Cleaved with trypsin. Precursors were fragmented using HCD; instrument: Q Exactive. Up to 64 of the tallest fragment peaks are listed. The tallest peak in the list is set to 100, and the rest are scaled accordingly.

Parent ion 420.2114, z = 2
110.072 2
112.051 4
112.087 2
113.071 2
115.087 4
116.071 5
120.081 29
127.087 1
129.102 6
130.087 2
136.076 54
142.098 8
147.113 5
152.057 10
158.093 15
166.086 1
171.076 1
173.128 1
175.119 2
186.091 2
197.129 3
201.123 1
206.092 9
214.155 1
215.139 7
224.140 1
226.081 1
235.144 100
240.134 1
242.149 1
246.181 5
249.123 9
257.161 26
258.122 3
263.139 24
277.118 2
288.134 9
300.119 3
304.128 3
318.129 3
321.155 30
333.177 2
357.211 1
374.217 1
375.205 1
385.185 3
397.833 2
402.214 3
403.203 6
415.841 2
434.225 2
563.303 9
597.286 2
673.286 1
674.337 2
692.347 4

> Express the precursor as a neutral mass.
The calculation (m/z − 1.00728) × 2 returns 838.408 Da.

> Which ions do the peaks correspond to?
m/z 147.113: y1 +K
m/z 246.181: y2 +V
m/z 563.303: y5 +STE
m/z 692.347: y6 +E
m/z 277.118: b2 +FE
m/z 129.102: y1-H2O
m/z 130.087: y1-NH3
m/z 357.211: y3-H2O
m/z 674.337: y6-H2O
m/z 249.123: a2
m/z 120.081: immonium F

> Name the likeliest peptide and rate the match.
1. FESTEVK (confidence 90%)

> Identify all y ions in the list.
y1, y2, y5 and y6.

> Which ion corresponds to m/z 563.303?
The signal at m/z 563.303 corresponds to y5, namely the last 5 residues (STEVK), charge 1+.